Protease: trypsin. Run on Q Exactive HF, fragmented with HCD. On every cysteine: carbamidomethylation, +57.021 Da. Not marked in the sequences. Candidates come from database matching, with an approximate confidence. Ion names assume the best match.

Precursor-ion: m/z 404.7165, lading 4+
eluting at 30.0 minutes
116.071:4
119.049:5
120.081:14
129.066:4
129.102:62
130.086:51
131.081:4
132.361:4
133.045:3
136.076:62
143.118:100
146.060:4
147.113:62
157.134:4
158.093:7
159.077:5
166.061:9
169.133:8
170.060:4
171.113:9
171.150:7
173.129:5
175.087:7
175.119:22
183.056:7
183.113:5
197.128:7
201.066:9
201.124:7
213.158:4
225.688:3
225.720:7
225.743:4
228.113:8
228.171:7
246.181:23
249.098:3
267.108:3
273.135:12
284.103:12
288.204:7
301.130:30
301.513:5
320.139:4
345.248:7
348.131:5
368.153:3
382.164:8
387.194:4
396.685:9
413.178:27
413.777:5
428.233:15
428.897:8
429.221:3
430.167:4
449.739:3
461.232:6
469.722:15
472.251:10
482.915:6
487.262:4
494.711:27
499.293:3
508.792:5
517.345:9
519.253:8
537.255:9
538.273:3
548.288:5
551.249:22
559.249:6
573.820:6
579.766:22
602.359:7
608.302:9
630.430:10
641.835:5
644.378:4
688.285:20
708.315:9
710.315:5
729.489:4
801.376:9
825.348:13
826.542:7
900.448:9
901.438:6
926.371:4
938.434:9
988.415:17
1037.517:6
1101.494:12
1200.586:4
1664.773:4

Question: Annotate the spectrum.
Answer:
| m/z | ion |
|---|---|
| 147.113 | y1 |
| 246.181 | y2 |
| 345.248 | y3 |
| 173.129 | y3++ |
| 508.792 | y9++ |
| 641.835 | y11++ |
| 428.233 | y11+++ |
| 171.113 | b2 |
| 429.221 | b7++ |
| 579.766 | b10++ |
| 129.102 | y1-H2O |
| 130.086 | y1-NH3 |
| 228.171 | y2-H2O |
| 143.118 | a2 |
| 136.076 | immonium Y |

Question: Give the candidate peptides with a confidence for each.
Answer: GIYHETRADDLVVK
Estimated probability: 99%

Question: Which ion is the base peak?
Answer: You are looking at a2 at m/z 143.118, which corresponds to the first 2 residues (GI), charge 1+, minus CO.

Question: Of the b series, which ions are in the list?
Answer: b2, b7 and b10.